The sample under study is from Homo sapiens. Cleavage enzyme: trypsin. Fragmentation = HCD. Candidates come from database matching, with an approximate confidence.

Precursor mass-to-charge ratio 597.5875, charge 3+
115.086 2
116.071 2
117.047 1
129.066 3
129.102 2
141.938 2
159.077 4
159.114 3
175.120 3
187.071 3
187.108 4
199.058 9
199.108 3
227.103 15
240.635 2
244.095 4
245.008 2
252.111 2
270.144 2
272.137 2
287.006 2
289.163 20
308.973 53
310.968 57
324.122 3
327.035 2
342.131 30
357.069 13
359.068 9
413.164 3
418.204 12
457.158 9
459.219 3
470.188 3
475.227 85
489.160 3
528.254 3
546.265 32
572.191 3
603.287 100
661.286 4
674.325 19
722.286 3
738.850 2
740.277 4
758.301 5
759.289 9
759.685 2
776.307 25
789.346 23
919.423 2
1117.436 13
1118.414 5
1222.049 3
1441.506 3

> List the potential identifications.
VSTNGSDDPEDAGAGENR
Match confidence: firm

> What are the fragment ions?
129.07 is int AG; 159.08 is int DA-CO; 159.11 is a2; 175.12 is y1; 187.07 is int DA; 187.11 is b2; 199.11 is int PE-CO; 227.10 is int PE; 244.10 is int EN; 270.14 is b3-H2O; 272.14 is y2-NH3; 289.16 is y2; 324.12 is int DPE-H2O; 342.13 is int DPE; 418.20 is y3; 457.16 is int DDPE; 459.22 is b5; 470.19 is int PEDAG; 475.23 is y4; 528.25 is y5-H2O; 546.27 is y5; 603.29 is y6; 661.29 is b7; 674.33 is y7; 758.30 is b8-H2O; 759.29 is b8-NH3; 776.31 is b8; 789.35 is y8; 1117.44 is b11

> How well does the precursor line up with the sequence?
Calculated m/z: 597.5856; error: +3.1 ppm.

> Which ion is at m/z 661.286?
The ion observed at m/z 661.286 is b7. It represents the first 7 residues (VSTNGSD), charge 1+.

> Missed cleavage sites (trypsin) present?
Zero.